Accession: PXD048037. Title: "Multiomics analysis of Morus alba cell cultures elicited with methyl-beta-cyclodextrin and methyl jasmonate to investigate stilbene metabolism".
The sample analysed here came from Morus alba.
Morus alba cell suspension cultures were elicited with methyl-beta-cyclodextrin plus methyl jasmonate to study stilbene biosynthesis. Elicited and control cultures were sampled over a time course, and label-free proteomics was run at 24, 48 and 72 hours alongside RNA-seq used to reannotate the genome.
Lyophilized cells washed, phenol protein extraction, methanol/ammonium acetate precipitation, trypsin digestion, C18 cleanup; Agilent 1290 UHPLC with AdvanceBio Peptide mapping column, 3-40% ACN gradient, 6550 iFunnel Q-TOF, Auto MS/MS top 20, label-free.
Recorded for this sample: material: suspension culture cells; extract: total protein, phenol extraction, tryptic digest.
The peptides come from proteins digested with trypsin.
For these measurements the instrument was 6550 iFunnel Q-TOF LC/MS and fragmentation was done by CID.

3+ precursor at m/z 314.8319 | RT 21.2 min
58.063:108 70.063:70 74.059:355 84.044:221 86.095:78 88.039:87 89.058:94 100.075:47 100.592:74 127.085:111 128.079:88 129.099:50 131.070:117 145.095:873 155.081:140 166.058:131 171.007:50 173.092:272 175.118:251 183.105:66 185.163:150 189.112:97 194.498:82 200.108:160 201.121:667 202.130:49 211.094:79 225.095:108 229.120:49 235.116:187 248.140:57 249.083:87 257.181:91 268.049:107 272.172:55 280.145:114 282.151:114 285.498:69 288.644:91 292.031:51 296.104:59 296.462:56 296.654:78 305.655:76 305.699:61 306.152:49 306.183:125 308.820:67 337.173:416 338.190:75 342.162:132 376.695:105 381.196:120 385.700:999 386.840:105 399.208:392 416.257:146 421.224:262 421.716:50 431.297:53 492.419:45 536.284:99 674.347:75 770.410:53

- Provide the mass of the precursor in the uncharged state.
  941.474 Da; that is (m/z − 1.00728) times 3.

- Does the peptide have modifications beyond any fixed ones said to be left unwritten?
  No reportable modification.

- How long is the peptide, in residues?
  Number of residues: 8.

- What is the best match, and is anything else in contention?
  TAPHDVFR
Reliability: 99%

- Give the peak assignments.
  70.06: Imm-P; 74.06: a1; 88.04: Imm-D; 145.10: a2; 155.08: b2-H2O; 173.09: b2; 175.12: y1; 235.12: int. PH; 337.17: y5²⁺; 376.70: y6-H2O²⁺; 385.70: y6²⁺; 536.28: y4